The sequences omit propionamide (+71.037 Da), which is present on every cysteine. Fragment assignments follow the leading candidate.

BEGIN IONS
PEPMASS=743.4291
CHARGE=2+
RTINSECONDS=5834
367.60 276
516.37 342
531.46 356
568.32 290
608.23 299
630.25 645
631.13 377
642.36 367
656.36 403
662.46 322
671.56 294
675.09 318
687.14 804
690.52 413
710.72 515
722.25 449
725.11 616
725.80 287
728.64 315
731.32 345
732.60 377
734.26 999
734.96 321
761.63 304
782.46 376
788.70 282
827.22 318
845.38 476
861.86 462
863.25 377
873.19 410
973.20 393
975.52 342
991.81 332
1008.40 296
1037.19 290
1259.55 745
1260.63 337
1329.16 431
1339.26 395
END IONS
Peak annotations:
  734.26 prec-H2O^2
  1259.55 y12
  630.25 y12^2
  531.46 y5
  1260.63 y12 iso1
  827.22 b8
  1008.40 b10-H2O
  788.70 y7
Best hit: ILGEGDLEKALTVK
Certainty: fairly confident
Could also be: none
Elemental formula: C66H116N16O22; Bonds covered: 4 of 13; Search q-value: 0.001

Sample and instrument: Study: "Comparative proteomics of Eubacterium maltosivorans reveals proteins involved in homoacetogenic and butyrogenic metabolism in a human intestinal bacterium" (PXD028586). The sample comes from Eubacterium maltosivorans. Sample details: material: cells; time: late exponential phase. The peptides come from proteins digested with trypsin. Run on LTQ Orbitrap, fragmented with CID. MS2 resolution: low (0.5 m/z tolerance).